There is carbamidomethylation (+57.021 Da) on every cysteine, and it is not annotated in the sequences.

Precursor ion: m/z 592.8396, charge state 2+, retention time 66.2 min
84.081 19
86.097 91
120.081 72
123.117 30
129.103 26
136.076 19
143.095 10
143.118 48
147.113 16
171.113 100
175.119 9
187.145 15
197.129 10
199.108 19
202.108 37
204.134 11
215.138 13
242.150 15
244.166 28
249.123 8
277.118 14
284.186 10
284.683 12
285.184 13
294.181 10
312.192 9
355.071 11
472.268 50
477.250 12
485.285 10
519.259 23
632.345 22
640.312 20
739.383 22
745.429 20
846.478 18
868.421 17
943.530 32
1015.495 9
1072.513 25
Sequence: GLAPTLLGSMPK [almost certain, 99%]
Mods: none | Molecular formula: C53H93N13O15S | Error: +1.0 ppm | Matched intensity: 61% | Bonds covered: 8 of 11 | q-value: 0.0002 | From protein: Uncharacterized protein (Esi_0046_0111, D7G1Z4) | Protein positions: 72-83 | Protein's organism: Ectocarpus siliculosus | Precursor neutral mass: 1183.665 Da
Assigned peaks: 84.081 = imm(K-NH3) | 86.097 = imm(L/I) | 129.103 = y1-H2O | 143.118 = a2 | 147.113 = y1 | 171.113 = b2 | 187.145 = int(TL-CO) | 197.129 = int(TL-H2O) | 199.108 = int(PT) | 215.138 = int(TL) | 242.150 = b3 | 244.166 = y2 | 294.181 = int(PTL-H2O) | 312.192 = int(PTL) | 472.268 = y9^2+ | 519.259 = y5 | 632.345 = y6 | 745.429 = y7 | 846.478 = y8 | 943.530 = y9
Likely co-fragmented peptide: IGFEVYCIGK, 2+, precursor 593.30. Ions: 204.134 = y2 | 477.250 = y4 | 640.312 = y5 | 739.383 = y6 | 868.421 = y7 | 1015.495 = y8 | 1072.513 = y9

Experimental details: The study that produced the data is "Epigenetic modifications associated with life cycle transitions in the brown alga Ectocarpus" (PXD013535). The biological material was derived from Ectocarpus siliculosus. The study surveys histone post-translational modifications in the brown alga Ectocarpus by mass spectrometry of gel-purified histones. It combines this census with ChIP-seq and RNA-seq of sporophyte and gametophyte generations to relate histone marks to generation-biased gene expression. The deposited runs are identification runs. Sample conditions: strain: Ec32; material: histones from isolated nuclei; extract: acid-extracted histones, SDS-PAGE gel band, protease digest. Cleavage enzyme: trypsin. The instrument in this experiment was Q Exactive HF-X; ions were fragmented by HCD.